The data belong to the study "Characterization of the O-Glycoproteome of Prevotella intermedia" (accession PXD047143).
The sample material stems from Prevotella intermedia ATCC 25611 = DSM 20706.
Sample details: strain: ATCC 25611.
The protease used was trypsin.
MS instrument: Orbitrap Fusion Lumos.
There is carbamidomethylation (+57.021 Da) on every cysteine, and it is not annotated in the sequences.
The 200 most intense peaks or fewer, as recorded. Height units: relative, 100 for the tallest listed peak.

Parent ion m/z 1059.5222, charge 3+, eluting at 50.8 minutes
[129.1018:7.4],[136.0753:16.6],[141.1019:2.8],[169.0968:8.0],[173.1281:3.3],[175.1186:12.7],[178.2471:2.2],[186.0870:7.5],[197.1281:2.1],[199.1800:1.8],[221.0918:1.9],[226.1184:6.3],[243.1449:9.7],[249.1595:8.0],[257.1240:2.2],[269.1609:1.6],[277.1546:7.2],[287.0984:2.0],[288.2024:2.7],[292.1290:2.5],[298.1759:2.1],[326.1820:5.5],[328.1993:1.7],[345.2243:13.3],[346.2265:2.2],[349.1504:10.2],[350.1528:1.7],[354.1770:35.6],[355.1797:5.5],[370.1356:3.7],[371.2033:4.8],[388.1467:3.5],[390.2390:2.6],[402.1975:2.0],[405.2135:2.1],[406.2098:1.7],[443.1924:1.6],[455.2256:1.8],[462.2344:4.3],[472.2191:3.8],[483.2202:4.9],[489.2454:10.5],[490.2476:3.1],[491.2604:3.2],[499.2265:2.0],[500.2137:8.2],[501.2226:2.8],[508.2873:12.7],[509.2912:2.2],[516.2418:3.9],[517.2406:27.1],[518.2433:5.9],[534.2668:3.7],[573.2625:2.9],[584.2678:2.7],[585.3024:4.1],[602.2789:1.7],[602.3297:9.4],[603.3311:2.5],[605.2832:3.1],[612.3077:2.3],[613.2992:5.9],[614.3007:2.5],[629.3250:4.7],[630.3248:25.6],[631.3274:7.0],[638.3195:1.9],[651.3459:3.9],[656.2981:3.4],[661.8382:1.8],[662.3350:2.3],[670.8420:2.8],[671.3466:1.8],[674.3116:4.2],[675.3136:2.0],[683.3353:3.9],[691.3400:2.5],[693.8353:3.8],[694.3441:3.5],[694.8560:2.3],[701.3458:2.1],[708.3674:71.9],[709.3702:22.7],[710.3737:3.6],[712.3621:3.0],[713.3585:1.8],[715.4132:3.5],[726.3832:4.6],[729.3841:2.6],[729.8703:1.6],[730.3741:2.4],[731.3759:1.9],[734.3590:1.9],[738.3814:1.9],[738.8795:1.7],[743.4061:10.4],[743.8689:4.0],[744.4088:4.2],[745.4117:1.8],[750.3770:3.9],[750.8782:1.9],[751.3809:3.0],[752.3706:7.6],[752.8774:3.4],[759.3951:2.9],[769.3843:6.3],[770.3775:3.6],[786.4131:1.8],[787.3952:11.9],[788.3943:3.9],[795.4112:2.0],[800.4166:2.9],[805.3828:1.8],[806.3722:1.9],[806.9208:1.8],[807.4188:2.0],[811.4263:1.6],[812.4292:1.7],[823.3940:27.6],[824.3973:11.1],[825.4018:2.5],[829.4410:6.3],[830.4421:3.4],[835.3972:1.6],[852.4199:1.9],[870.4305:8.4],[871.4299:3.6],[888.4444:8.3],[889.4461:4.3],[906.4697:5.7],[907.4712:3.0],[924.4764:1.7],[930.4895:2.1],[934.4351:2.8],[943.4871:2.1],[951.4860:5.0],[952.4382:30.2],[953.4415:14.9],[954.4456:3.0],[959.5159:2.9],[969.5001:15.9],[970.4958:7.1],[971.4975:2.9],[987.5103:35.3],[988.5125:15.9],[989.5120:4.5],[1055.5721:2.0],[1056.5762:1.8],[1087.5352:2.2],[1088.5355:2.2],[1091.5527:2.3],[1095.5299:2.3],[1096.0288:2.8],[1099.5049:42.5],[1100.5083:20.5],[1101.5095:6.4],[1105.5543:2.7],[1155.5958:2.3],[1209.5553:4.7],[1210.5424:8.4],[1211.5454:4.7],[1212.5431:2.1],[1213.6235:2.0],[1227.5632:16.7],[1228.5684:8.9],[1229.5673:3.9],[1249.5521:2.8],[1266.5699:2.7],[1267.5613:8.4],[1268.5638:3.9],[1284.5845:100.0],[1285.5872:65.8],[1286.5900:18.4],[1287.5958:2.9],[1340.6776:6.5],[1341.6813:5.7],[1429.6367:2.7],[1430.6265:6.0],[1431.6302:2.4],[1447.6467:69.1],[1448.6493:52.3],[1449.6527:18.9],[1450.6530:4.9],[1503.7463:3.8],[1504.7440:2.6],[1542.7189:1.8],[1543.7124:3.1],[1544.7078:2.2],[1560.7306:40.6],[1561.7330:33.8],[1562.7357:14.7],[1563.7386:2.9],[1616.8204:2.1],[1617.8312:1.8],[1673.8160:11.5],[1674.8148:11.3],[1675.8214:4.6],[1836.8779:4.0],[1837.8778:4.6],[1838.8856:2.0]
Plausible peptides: {"GTKNGNTITVPAGQYILYGEFEDGE[Methyl]YGIR": "tentative"}
Fragment annotation:
  136.0753 Imm-Y
  175.1186 y1
  226.1184 internal PAG
  257.1240 internal AGQ
  269.1609 b3-H2O
  288.2024 y2
  298.1759 internal TVP
  328.1993 y3-NH3
  345.2243 y3
  346.2265 y3 M+1
  349.1504 internal GQY
  350.1528 internal GQY M+1
  354.1770 internal PAGQ
  355.1797 internal PAGQ M+1
  390.2390 internal YIL
  405.2135 internal QYI
  462.2344 internal GQYI
  491.2604 y4-NH3
  508.2873 y4
  509.2912 y4 M+1
  517.2406 internal PAGQY
  518.2433 internal PAGQY M+1
  630.3248 internal PAGQYI
  631.3274 internal PAGQYI M+1
  651.3459 y5
  656.2981 b7-NH3
  661.8382 b14-NH3++
  662.3350 b14-NH3++ M+1
  691.3400 y6-NH3
  708.3674 y6
  709.3702 y6 M+1
  710.3737 y6 M+2
  769.3843 b8-NH3
  786.4131 b8
  805.3828 y7-H2O
  806.3722 y7-NH3
  823.3940 y7
  824.3973 y7 M+1
  825.4018 y7 M+2
  870.4305 b9-NH3
  871.4299 b9-NH3 M+1
  952.4382 y8
  953.4415 y8 M+1
  954.4456 y8 M+2
  969.5001 b10-NH3
  970.4958 b10-NH3 M+1
  971.4975 b10-NH3 M+2
  1099.5049 y9
  1100.5083 y9 M+1
  1101.5095 y9 M+2
  1210.5424 y10-H2O
  1211.5454 y10-H2O M+1
  1212.5431 y10-H2O M+2
  1267.5613 y11-H2O
  1268.5638 y11-H2O M+1
  1430.6265 y12-H2O
  1431.6302 y12-H2O M+1
  1543.7124 y13-H2O
  1544.7078 y13-H2O M+1